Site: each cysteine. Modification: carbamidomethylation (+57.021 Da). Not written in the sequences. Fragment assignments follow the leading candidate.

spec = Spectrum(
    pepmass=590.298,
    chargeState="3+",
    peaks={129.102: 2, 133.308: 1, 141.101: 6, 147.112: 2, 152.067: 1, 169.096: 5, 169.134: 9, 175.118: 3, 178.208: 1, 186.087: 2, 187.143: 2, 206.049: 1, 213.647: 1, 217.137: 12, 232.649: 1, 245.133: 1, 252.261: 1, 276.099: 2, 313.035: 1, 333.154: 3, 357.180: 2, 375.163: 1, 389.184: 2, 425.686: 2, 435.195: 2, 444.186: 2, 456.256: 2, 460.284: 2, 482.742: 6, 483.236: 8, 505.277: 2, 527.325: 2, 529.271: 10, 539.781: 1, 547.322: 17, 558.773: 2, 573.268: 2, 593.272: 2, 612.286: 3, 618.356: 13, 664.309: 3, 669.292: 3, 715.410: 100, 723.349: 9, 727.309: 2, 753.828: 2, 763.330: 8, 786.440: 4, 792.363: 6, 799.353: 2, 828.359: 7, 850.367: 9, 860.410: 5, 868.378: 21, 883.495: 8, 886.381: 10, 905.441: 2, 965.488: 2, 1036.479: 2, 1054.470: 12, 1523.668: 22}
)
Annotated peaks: {"internal PA-CO": 141.101, "internal PA": 169.096, "y1+": 175.118, "y4+": 460.284, "y5+": 547.322, "b6-H2O+": 593.272, "y6+": 618.356, "y7+": 715.410, "y8+": 786.440, "b8+": 799.353, "b9-H2O+": 868.378, "y9+": 883.495, "b9+": 886.381, "b11+": 1054.470}
Call: TPTHSSTSSPAPASTIAR
How sure: 0.90
Runners-up: none
Formula: C73H121N23O28 | Monoisotopic mass: 1767.8751 Da | Matched intensity: 54% | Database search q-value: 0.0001 | Protein: Nuclear pore complex protein Nup133 (LOC113492995, A0A7E5VE26) | Position in protein: 105-122 | Neutral mass: 1767.872 Da | Residues whose order the peaks leave open: T1-S8, T15-A17

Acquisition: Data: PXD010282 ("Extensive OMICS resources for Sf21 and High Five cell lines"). The study's record names Spodoptera frugiperda and Trichoplusia ni. The sample: strain: High Five; material: cells; extract: tryptic peptides, high pH reversed-phase prefractionated; method: MaxQuant Andromeda peak list, HCD FTMS. Proteolysis: trypsin. Fragments with a clear isotope pattern were recalculated as singly charged ions.